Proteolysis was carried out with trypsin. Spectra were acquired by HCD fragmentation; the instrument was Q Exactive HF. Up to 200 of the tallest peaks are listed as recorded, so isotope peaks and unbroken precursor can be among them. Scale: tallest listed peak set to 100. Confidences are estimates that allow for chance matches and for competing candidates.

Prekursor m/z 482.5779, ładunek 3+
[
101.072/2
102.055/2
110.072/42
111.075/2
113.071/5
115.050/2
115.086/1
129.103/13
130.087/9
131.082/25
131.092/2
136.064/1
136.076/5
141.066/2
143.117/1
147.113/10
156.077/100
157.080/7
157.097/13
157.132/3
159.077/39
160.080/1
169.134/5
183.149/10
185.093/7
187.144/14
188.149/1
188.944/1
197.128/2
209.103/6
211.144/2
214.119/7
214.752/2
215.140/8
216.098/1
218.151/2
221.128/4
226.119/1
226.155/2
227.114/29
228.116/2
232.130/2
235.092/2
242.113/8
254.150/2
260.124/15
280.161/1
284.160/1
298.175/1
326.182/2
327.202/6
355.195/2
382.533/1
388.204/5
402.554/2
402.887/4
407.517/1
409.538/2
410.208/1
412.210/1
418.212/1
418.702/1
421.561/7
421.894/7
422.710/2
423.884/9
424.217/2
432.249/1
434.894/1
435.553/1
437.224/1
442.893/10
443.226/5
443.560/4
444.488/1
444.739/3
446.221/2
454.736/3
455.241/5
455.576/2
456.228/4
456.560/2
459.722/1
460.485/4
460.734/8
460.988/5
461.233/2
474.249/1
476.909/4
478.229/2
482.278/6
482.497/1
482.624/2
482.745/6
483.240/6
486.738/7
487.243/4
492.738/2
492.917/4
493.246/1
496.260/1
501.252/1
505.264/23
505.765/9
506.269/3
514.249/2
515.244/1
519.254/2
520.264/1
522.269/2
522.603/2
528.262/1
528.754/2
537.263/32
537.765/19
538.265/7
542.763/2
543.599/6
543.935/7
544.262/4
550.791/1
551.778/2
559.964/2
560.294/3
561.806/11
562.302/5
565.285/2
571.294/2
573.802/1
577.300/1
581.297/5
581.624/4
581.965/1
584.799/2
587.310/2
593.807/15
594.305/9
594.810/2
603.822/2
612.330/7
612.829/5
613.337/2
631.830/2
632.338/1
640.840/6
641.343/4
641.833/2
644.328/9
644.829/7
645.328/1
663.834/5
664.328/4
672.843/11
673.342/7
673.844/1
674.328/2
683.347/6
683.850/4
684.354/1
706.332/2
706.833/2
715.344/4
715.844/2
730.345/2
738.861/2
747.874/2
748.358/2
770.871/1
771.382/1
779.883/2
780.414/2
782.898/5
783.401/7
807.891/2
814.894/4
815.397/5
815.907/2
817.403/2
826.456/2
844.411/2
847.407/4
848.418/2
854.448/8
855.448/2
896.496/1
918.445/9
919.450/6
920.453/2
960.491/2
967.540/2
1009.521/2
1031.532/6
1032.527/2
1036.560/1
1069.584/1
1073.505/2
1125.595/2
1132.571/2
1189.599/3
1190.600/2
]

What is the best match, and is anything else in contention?
TGTLTQNRM(+15.99)TVAH
Confidence: 0.99

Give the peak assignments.
156.077 (y1), 227.114 (y2), 326.182 (y3), 214.119 (y4^2), 844.411 (y7), 422.710 (y7^2), 486.738 (y8^2), 537.263 (y9^2), 593.807 (y10^2), 644.328 (y11^2), 672.843 (y12^2), 159.077 (b2), 260.124 (b3), 209.103 (y2-H2O), 780.414 (y7-CH4SO), 454.736 (y8-CH4SO^2), 478.229 (y8-NH3^2), 1009.521 (y9-CH4SO), 505.264 (y9-CH4SO^2), 528.754 (y9-NH3^2), 561.806 (y10-CH4SO^2), 584.799 (y10-H2O^2), 612.330 (y11-CH4SO^2), 640.840 (y12-CH4SO^2), 663.834 (y12-H2O^2), 141.066 (b2-H2O), 242.113 (b3-H2O), 355.195 (b4-H2O), 854.448 (b8-H2O), 131.082 (a2), 232.130 (a3), 187.144 (TL-CO internal), 197.128 (TL-H2O internal), 215.140 (TL internal), 101.072 (immonium Q), 110.072 (immonium H), 111.075 (immonium H 13C), 157.080 (y1 13C), 160.080 (b2 13C), 188.149 (TL-CO internal 13C), 228.116 (y2 13C), 487.243 (y8^2 13C), 505.765 (y9-CH4SO^2 13C), 506.269 (y9-CH4SO^2 13C2), 537.765 (y9^2 13C), 538.265 (y9^2 13C2), 562.302 (y10-CH4SO^2 13C), 594.305 (y10^2 13C), 594.810 (y10^2 13C2), 612.829 (y11-CH4SO^2 13C), 641.343 (y12-CH4SO^2 13C), 644.829 (y11^2 13C), 645.328 (y11^2 13C2), 673.342 (y12^2 13C), 673.844 (y12^2 13C2), 855.448 (b8-H2O 13C)

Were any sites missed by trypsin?
1 altogether: after R8.